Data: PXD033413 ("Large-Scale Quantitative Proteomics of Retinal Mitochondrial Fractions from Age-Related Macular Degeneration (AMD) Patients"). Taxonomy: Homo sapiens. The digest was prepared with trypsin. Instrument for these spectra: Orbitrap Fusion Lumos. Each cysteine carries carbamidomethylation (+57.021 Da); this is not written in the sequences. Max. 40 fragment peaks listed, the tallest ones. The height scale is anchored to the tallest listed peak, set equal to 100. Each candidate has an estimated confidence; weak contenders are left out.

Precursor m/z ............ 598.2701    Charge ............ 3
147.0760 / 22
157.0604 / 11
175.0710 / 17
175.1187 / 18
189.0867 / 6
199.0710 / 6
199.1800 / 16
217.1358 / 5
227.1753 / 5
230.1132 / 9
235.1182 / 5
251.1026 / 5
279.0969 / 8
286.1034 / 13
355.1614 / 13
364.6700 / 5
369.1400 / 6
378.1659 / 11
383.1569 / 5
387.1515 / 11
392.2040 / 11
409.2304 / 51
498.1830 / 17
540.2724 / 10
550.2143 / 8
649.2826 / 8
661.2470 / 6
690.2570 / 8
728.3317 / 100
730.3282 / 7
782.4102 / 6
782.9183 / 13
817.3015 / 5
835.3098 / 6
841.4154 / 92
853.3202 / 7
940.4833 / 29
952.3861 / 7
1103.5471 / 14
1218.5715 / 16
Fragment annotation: y1 (175.1187), y3 (409.2304), y4 (540.2724), y6 (728.3317), y6^2 (364.6700), y7 (841.4154), y8 (940.4833), y9 (1103.5471), y10 (1218.5715), b2 (175.0710), b7 (690.2570), b8 (853.3202), b9 (952.3861), y3-17 (392.2040), b2-18 (157.0604), b3-18 (286.1034), b8-18 (835.3098), a2 (147.0760), int(PH) (235.1182), int(DY-28) (251.1026), int(DY) (279.0969), int(VDY) (378.1659), int(N(deam)GVD) (387.1515)
Rank 1: SSEN(deam)GVDYVIMGMPHR (confidence 95%)
Explained intensity: 77%
Bond coverage: 9 of 15
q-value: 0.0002
Taxon: Homo sapiens
Order not shown by the fragments: E3-V6, M11-G12, P14-H15